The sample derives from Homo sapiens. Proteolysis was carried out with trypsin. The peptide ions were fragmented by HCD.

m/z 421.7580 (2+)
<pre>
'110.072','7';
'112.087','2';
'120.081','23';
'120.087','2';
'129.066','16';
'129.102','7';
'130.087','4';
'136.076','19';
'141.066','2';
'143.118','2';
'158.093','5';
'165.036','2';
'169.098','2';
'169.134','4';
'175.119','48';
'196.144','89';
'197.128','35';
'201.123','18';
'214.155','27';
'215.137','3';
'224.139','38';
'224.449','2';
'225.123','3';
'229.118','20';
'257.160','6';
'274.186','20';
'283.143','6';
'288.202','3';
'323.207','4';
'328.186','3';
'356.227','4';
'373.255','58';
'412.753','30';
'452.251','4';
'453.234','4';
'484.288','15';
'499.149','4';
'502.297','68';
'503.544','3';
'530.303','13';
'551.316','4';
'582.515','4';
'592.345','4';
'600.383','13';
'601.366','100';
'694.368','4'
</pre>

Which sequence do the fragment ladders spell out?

The neutral mass of the precursor (m/z 421.7580, 2+) is 841.501 Da.

y ions: C-terminus first, starting mass water plus a proton (19.018):
y1 175.119: +156.101 = R
y2 274.186: +99.067 = V
y3 373.255: +99.069 = V
y4 502.297: +129.042 = tentatively E
y5 601.366: +99.069 = V
Gap from the last y ion to MH+: 241.14 = maybe L/I + Q; order not shown

These singly charged ions give only part of the sequence: <gap 241.14>V<gap 129.042>VVR.

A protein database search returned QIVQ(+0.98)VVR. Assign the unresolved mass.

241.14: QI, 241.143 by calculation
129.042: Q(+0.98), 129.043 by calculation
The peptide's calculated mass is 841.502 Da.

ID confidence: probable
Close rivals: QLVEVVR [outside chance]
Annotated peaks for the first candidate:
m/z 601.366: y5
m/z 502.297: y4
m/z 373.255: y3
m/z 175.119: y1
m/z 224.139: b2-H2O
m/z 412.753: precursor-H2O++
m/z 214.155: a2
m/z 229.118: int. VQ(+0.98)
m/z 274.186: y2
m/z 201.123: int. VQ(+0.98)-CO
m/z 484.288: y4-H2O
m/z 257.160: y2-NH3
m/z 158.093: y1-NH3
m/z 323.207: b3-H2O
m/z 356.227: y3-NH3
m/z 452.251: b4-H2O
m/z 551.316: b5-H2O
m/z 453.234: b4-NH3
m/z 225.123: b2-NH3
m/z 328.186: int. VQ(+0.98)V
m/z 112.087: Imm-R-NH3